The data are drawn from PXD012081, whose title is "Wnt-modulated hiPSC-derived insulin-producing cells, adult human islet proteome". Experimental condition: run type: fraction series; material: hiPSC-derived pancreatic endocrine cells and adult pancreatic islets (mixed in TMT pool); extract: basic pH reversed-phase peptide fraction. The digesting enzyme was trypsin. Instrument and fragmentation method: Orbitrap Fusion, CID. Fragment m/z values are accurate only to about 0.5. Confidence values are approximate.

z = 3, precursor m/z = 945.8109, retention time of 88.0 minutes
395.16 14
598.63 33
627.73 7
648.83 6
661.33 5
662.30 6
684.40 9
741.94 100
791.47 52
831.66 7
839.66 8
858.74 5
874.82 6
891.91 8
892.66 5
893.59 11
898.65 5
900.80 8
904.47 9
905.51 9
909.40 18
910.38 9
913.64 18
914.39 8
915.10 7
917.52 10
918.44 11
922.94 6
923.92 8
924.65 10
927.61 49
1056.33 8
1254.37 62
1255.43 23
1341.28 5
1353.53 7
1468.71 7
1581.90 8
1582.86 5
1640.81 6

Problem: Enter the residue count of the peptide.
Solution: 20 residues in total.

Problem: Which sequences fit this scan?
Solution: [+229.1629]-K[+229.1629]SDQYDTADVPTYEEVTPYR - firm, 99%

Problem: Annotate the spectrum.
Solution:
- 395.16: b3++
- 598.63: b6++
- 627.73: y10++
- 648.83: b7++
- 684.40: b8++
- 741.94: b9++
- 791.47: b10++
- 839.66: b11++
- 893.59: y7+
- 917.52: b4+
- 1056.33: y8+
- 1254.37: y10+
- 1255.43: y10+ M+1
- 1353.53: y11+
- 1468.71: y12+
- 1581.90: b10+
- 1582.86: b10+ M+1
- 1640.81: y14+

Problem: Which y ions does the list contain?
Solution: y7, y8, y10, y11, y12 and y14.